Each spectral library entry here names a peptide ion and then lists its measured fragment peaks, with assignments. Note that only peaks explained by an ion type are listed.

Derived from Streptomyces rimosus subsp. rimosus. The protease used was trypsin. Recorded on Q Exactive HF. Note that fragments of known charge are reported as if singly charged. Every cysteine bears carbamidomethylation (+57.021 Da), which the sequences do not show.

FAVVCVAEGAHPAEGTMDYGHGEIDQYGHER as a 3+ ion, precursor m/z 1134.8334
260.107	5	int(VC)
318.182	30	b3
498.243	6	y4
571.272	6	b11++
577.281	9	b5
661.299	6	y5
772.341	8	y6-NH3
789.364	32	y6
904.392	8	y7
1017.480	9	y8
1122.483	8	y20-H2O++
1141.550	6	b11
1203.540	31	y10
1328.570	6	y24++
1340.599	18	y11
1397.609	5	y12
1398.623	5	y12 isotope
1560.677	12	y13
1842.816	7	b18
1964.836	5	y17
2261.958	100	y20
2381.023	10	y21-H2O
2399.011	27	y21
2470.077	6	y22
2509.072	5	y23-H2O
2527.080	36	y23
2639.116	5	y24-NH3
2656.110	16	y24
2727.155	56	y25
2826.224	23	y26
2969.218	10	y27-NH3
2986.253	60	y27
3085.325	30	y28
3184.382	6	y29
How sure: very strong, 99%

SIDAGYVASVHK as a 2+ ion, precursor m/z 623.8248
86.097	22	immonium L/I
110.072	13	immonium H
129.103	4	y1-H2O
130.087	2	y1-NH3
136.076	8	immonium Y
147.113	4	y1
159.077	3	int(AS)
173.129	100	a2
187.072	4	int(DA)
201.124	23	b2
229.119	3	int(ID)
244.093	4	int(DAG)
266.162	10	y2-H2O
284.171	26	y2
316.151	26	b3
383.242	4	y3
395.205	3	int(ASVH)
407.156	4	int(DAGY)
426.200	3	b5-H2O
470.274	9	y4
541.311	16	y5
589.264	2	b6-H2O
640.380	16	y6
803.441	9	y7
860.464	26	y8
931.501	14	y9
1028.518	4	y10-H2O
1046.529	44	y10
How sure: very strong, 99%

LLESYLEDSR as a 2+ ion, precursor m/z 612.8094
86.097	100	immonium L/I
102.056	10	immonium E
136.076	21	immonium Y
175.120	21	y1
199.181	41	a2
227.176	18	b2
262.152	19	y2
377.180	4	y3
619.308	7	y5
782.373	8	y6
869.402	16	y7
998.447	16	y8
999.456	20	y8 isotope
1111.538	4	y9
How sure: very strong, 99%

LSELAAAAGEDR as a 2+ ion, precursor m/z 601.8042
84.045	13	immonium E-H2O
86.097	100	immonium L/I
102.056	25	immonium E
158.093	14	y1-NH3
173.129	40	a2
175.119	100	y1
183.113	18	b2-H2O
201.124	40	b2
258.110	13	int(AGE)
312.155	38	b3-H2O
330.167	24	b3
476.212	15	y4
547.249	18	y5
618.286	30	y6
689.321	54	y7
760.362	64	y8
873.448	31	y9
1002.497	32	y10
1089.517	11	y11
How sure: very strong, 99%

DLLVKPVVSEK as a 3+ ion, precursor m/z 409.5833
86.097	89	immonium L/I
88.040	5	a1
102.056	6	immonium E
129.103	100	y1-H2O
130.087	10	y1-NH3
147.113	18	y1
169.134	6	int(PV-CO)
185.165	18	int(LV-CO)
197.129	8	int(PV)
201.124	83	a2
213.160	4	int(LV)
226.155	3	int(KP)
228.171	4	int(VK)
229.119	13	b2
296.197	5	int(PVV)
363.188	13	y3
462.258	11	y4
512.275	3	int(PVVSE)
561.326	3	y5
640.367	5	y6-H2O
658.378	57	y6
769.448	4	y7-NH3
786.474	23	y7
How sure: very strong, 99%